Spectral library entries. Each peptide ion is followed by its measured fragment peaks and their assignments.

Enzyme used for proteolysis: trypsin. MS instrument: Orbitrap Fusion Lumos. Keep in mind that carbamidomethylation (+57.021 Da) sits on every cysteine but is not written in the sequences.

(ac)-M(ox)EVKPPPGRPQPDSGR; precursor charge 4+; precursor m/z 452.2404
(98.060;23)
(129.102;36)
(190.052;90) "b1"
(190.074;13)
(201.124;8)
(290.161;8)
(319.102;12) "b2"
(319.161;17)
(319.175;17) "y3"
(319.191;15)
(418.149;10)
(418.166;11) "b3"
(420.880;9) "y12+++"
(436.240;33) "precursor-CH4SO++++"
(436.271;19)
(485.261;6) "y9++"
(485.289;6)
(531.240;6) "y5"
(533.615;24)
(533.657;39)
(533.779;100) "y10++"
(533.811;34)
(533.837;14)
(533.968;6)
(534.298;16)
(534.325;7)
(539.628;32) "y15+++"
(539.651;41)
(539.696;9)
(539.717;5)
(539.948;7)
(579.310;7) "b5-CH4SO"
(582.351;13)
(630.793;14)
(630.832;67) "y12++"
(630.899;19)
(630.926;8)
(631.316;12)
(643.297;7)
(643.321;7) "b5"
(643.326;13)
(643.345;5)
(748.375;12)
(756.373;10) "y7"
(871.982;10)
(872.004;5)
(942.531;8)
(969.485;8) "y9"
(1066.508;30) "y10"
(1067.561;15)
(1145.580;6) "y11-H2O"
(1163.579;41) "y11"
(1163.639;24)
(1164.666;7)
(1242.705;5)
(1260.685;24) "y12"
(1260.705;55)
(1260.736;11)
(1260.748;41)
(1261.821;9)
(1593.765;5)
(1617.011;16)
(1617.914;19)
(2131.929;18)
Estimated probability: 0.99